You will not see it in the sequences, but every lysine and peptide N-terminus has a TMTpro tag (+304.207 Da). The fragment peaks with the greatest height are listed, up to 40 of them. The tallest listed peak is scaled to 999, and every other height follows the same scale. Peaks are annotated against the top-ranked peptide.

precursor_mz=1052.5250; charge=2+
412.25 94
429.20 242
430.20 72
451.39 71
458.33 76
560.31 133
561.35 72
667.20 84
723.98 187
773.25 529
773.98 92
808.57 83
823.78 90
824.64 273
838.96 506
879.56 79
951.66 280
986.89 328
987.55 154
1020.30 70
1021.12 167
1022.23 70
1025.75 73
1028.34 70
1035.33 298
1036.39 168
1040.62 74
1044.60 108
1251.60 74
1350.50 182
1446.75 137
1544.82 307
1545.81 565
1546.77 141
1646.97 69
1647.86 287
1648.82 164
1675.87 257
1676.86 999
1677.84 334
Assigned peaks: 773.25 is b11^2 | 986.89 is b15^2 | 1544.82 is b11 | 1647.86 is a12 | 1675.87 is b12 | 429.20 is y4 | 560.31 is y5 | 412.25 is y4-17 | 667.20 is b9^2 | 1040.62 is b7 | 430.20 is y4+i
Ranked matches:
- QEGQVGHYELVMPQAN - fairly high
Precursor mass error: -1.2 ppm
Backbone bonds with an ion: 5 of 15
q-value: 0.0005
From protein: NF-kappa-B-repressing factor (NKRF, O15226)
Species: Homo sapiens

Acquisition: The sample under study is from Homo sapiens. Recorded for this sample: strain: HEK293T; material: cultured cells; extract: AHA-labelled newly synthesized proteins, streptavidin enrichment. The sample was digested using trypsin. MS/MS on Orbitrap Fusion Lumos, fragmentation by CID. Fragment masses are of low resolution, good to about 0.5 m/z.